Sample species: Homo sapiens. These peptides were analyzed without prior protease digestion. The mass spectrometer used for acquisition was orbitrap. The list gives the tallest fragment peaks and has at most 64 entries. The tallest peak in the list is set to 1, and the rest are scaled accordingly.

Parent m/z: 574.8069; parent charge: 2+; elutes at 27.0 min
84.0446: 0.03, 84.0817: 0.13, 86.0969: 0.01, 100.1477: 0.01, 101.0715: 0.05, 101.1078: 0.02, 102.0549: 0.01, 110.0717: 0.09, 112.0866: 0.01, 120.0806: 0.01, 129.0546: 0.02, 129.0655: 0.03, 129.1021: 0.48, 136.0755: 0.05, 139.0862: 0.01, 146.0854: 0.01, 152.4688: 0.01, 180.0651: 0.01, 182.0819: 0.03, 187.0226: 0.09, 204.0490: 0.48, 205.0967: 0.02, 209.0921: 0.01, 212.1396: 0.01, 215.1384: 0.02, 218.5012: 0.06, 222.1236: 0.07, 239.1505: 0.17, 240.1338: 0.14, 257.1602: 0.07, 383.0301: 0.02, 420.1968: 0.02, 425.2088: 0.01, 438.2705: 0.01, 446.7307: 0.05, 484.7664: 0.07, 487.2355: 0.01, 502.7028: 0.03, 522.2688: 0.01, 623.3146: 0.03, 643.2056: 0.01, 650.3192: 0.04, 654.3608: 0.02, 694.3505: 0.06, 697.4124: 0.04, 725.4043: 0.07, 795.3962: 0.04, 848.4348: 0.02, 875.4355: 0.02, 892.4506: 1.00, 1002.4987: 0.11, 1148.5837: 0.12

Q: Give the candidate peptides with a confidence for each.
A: KQPTATPRSY
Reliability: 99%

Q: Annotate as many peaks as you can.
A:
m/z 84.0446: Imm-Q-NH3
m/z 84.0817: Imm-K-NH3
m/z 101.0715: Imm-Q
m/z 101.1078: a1
m/z 112.0866: Imm-R-NH3
m/z 136.0755: Imm-Y
m/z 182.0819: y1
m/z 239.1505: b2-H2O
m/z 240.1338: b2-NH3
m/z 257.1602: b2
m/z 425.2088: y3
m/z 446.7307: y8++
m/z 522.2688: y4
m/z 623.3146: y5
m/z 694.3505: y6
m/z 795.3962: y7
m/z 875.4355: y8-NH3
m/z 892.4506: y8
m/z 1002.4987: y9-H2O

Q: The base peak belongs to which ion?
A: The annotation at m/z 892.4506 is y8, which stands for the last 8 residues (PTATPRSY), charge 1+.

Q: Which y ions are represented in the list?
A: y1, y3, y4, y5, y6, y7 and y8.